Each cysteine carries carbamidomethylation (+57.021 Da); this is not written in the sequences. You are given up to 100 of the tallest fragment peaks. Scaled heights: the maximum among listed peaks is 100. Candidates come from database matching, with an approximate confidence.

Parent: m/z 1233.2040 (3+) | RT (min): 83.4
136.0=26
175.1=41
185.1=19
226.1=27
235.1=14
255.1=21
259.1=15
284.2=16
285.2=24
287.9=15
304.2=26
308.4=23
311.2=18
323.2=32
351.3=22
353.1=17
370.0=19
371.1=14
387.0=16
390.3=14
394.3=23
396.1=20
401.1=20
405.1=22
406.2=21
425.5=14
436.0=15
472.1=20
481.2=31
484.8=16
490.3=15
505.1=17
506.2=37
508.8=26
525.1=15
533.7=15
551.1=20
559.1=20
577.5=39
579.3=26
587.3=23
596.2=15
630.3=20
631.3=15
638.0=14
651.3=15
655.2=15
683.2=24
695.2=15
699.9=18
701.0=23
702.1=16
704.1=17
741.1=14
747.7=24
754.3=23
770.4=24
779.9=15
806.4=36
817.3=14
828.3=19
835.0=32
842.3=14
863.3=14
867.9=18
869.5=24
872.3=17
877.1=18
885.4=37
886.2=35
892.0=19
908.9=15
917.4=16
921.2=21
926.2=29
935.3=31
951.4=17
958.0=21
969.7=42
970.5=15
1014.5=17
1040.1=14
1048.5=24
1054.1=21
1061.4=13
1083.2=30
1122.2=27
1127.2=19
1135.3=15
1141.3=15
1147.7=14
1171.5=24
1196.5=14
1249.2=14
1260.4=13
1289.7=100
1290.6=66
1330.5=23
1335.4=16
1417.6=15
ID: ENSTEAS(ph)PSTDASAAPAATAPEGSQPQEEQTATTER
Conf.: about even
Other candidates: ENS(ph)TEASPSTDASAAPAATAPEGSQPQEEQTATTER (less likely); ENST(ph)EASPSTDASAAPAATAPEGSQPQEEQTATTER (less likely); ENSTEASPSTDASAAPAATAPEGS(ph)QPQEEQTATTER (less likely)
Organism: Saccharomyces cerevisiae
Identified fragments (top candidate): 175.1 [y1], 304.2 [y2], 405.1 [y3], 506.2 [y4], 577.5 [y5], 806.4 [y7], 935.3 [y8], 1289.7 [y11], 1417.6 [y12], 226.1 [b2-H2O], 885.4 [b9-H3PO4], 1330.5 [b14-H3PO4], 1048.5 [b23-H3PO4 2+], 1171.5 [y23 2+ or a11], 1290.6 [y11 isotope]

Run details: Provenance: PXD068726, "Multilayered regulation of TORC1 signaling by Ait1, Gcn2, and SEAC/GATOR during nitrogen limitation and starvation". Organism of origin: Saccharomyces cerevisiae. Proteins were cut into peptides with trypsin. The instrument in this experiment was Orbitrap Fusion Lumos. Expect fragment mass errors of up to 0.5 m/z.